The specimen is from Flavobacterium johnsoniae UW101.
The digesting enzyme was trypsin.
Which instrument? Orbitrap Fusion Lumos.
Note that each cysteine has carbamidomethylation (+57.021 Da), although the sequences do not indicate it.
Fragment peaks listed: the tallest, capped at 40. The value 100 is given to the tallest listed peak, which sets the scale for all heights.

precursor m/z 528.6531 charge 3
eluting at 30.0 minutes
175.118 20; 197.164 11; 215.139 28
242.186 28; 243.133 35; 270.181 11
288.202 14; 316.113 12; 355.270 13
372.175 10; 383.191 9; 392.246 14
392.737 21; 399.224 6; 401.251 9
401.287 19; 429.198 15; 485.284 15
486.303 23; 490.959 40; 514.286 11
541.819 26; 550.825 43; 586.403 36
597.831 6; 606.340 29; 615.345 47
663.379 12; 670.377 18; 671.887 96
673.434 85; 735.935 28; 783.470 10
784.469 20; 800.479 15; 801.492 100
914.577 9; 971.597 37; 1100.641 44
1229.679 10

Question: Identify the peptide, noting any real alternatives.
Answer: IKLEEGIQSGKILR
Probability: 99%

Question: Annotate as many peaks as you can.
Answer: y1 at 175.118; internal LE-CO at 215.139; b2 at 242.186; internal LE at 243.133; y2 at 288.202; internal EEG at 316.113; b3 at 355.270; internal LEE at 372.175; y7-H2O++ at 392.246; y7-NH3++ at 392.737; y7++ at 401.251; y3 at 401.287; internal LEEG at 429.198; y9++ at 486.303; y13+++ at 490.959; y10-H2O++ at 541.819; y10++ at 550.825; y5 at 586.403; y11-H2O++ at 606.340; y11++ at 615.345; y12-NH3++ at 663.379; b6 at 670.377; y12++ at 671.887; y6 at 673.434; y13++ at 735.935; y7-NH3 at 784.469; y7 at 801.492; y8 at 914.577; y9 at 971.597; y10 at 1100.641; y11 at 1229.679